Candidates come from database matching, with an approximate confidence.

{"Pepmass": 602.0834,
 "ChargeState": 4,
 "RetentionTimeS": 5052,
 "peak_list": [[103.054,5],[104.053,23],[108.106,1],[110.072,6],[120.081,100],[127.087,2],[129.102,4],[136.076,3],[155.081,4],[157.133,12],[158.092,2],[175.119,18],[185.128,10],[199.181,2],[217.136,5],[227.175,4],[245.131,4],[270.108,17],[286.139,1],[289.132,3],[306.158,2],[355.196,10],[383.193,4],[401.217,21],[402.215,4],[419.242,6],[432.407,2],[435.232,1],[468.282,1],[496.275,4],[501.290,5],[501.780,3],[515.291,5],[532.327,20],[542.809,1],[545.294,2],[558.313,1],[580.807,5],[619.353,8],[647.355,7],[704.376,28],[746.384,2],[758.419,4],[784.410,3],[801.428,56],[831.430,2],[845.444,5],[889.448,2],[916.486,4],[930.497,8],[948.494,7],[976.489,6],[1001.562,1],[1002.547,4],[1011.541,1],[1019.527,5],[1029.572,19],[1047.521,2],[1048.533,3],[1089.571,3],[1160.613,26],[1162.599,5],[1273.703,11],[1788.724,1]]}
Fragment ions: 120.081 -> imm(F) | 801.428 -> y7 | 704.376 -> y6 | 1160.613 -> b11 | 104.053 -> imm(M) | 401.217 -> y7 2+ | 532.327 -> y4 | 1029.572 -> b10 | 175.119 -> y1 | 270.108 -> int(PGD) | 157.133 -> a2 | 1273.703 -> b12 | 185.128 -> b2 | 930.497 -> b9 | 619.353 -> b6 | 647.355 -> y5 | 948.494 -> y8 | 110.072 -> imm(H) | 419.242 -> y3 | 1019.527 -> y9 | 580.807 -> b11 2+ | 515.291 -> b10 2+ | 845.444 -> y15 2+ | 217.136 -> int(ML-CO) | 227.175 -> int(LI) | 245.131 -> int(ML) | 402.215 -> y3-NH3 | 496.275 -> int(PGDIL) | 383.193 -> int(PGDI) | 155.081 -> int(PG) | 289.132 -> y2-NH3 | 784.410 -> y7-NH3 | 199.181 -> int(LI-CO) | 127.087 -> int(PG-CO) | 306.158 -> y2 | 831.430 -> b8 | 158.092 -> y1-NH3 | 435.232 -> int(SPIH) | 286.139 -> int(GDI)
Possible identities:
- LASPIHPDVVMLIAFPGDILMR, 99%
Mass error: +1.4 ppm | Intensity explained: 86% | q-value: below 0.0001 | Stretches of unproven order: L1-A2, S3-H6

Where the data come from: Sample source (organism): Mus musculus. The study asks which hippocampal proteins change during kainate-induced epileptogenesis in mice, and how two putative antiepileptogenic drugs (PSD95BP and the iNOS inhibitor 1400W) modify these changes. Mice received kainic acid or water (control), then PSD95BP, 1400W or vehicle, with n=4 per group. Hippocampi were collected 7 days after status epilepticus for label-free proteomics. Protease: trypsin. Instrument of acquisition: Q Exactive.